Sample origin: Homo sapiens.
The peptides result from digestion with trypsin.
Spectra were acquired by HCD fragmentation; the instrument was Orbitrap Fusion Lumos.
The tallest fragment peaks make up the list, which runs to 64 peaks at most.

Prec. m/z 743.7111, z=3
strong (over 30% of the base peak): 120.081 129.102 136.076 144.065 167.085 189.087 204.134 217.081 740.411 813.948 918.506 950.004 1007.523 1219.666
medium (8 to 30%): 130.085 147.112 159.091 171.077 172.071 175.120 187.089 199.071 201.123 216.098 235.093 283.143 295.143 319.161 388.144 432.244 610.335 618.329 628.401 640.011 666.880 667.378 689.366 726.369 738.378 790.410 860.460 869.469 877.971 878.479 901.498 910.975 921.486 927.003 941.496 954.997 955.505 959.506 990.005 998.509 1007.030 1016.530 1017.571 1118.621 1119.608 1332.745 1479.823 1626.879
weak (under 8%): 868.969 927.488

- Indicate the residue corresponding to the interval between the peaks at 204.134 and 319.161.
  The distance between the peaks is 115.027, which fits the residue mass of aspartate (D), 115.027.

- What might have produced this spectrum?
  1) DTNGSQFFITTVKTAWLDGK: 0.99

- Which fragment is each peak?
  m/z 147.112: y1
m/z 204.134: y2
m/z 319.161: y3
m/z 432.244: y4
m/z 618.329: y5
m/z 689.366: y6
m/z 790.410: y7
m/z 918.506: y8
m/z 1017.571: y9
m/z 1118.621: y10
m/z 1219.666: y11
m/z 610.335: y11^2+
m/z 1332.745: y12
m/z 666.880: y12^2+
m/z 1479.823: y13
m/z 740.411: y13^2+
m/z 1626.879: y14
m/z 813.948: y14^2+
m/z 877.971: y15^2+
m/z 921.486: y16^2+
m/z 950.004: y17^2+
m/z 1007.030: y18^2+
m/z 217.081: b2
m/z 388.144: b4
m/z 129.102: y1-H2O
m/z 130.085: y1-NH3
m/z 868.969: y15-H2O^2+
m/z 869.469: y15-NH3^2+
m/z 941.496: y17-NH3^2+
m/z 998.509: y18-NH3^2+
m/z 199.071: b2-H2O
m/z 189.087: a2
m/z 172.071: int(NG)
m/z 201.123: int(TV)
m/z 216.098: int(TN)
m/z 295.143: int(FF)
m/z 120.081: F immonium
m/z 159.091: W immonium
m/z 667.378: y12^2+ M+1
m/z 878.479: y15^2+ M+1

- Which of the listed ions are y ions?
  y1, y2, y3, y4, y5, y6, y7, y8, y9, y10, y11, y12, y13, y14, y15, y16, y17 and y18.